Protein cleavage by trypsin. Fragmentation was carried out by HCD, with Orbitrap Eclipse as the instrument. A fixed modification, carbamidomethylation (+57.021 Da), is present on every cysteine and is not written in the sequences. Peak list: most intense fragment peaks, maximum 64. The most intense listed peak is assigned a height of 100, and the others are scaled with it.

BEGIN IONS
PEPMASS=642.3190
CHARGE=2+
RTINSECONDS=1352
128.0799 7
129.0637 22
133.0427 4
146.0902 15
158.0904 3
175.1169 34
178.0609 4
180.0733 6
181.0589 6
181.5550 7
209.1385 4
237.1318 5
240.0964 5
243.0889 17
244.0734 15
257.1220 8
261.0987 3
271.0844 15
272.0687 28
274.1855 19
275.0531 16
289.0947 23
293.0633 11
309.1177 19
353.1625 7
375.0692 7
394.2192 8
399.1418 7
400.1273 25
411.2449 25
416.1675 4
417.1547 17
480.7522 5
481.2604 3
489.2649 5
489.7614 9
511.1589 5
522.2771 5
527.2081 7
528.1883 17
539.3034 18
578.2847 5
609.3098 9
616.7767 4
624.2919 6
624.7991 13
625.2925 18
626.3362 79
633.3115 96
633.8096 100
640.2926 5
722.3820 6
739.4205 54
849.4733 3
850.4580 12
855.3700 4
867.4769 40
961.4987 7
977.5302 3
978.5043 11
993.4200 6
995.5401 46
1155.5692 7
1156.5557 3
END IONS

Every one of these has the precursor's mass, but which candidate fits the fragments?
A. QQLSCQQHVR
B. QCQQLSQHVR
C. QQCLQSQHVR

Choose B, QCQQLSQHVR. b and y ions matched to peaks: 7 for A, 12 for B and 10 for C.

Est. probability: 99%
Identified fragments:
- 175.1169: y1
- 274.1855: y2
- 411.2449: y3
- 539.3034: y4
- 626.3362: y5
- 739.4205: y6
- 867.4769: y7
- 995.5401: y8
- 1155.5692: y9
- 578.2847: y9++
- 289.0947: b2
- 417.1547: b3
- 158.0904: y1-NH3
- 394.2192: y3-NH3
- 522.2771: y4-NH3
- 609.3098: y5-NH3
- 722.3820: y6-NH3
- 849.4733: y7-H2O
- 850.4580: y7-NH3
- 977.5302: y8-H2O
- 978.5043: y8-NH3
- 489.2649: y8-H2O++
- 489.7614: y8-NH3++
- 271.0844: b2-H2O
- 272.0687: b2-NH3
- 399.1418: b3-H2O
- 400.1273: b3-NH3
- 527.2081: b4-H2O
- 528.1883: b4-NH3
- 640.2926: b5-H2O
- 855.3700: b7-H2O
- 993.4200: b8-NH3
- 261.0987: a2
- 633.3115: prec-H2O++
- 633.8096: prec-NH3++
- 209.1385: internal HV-CO
- 237.1318: internal HV
- 257.1220: internal QQ
- 133.0427: C(cam) immonium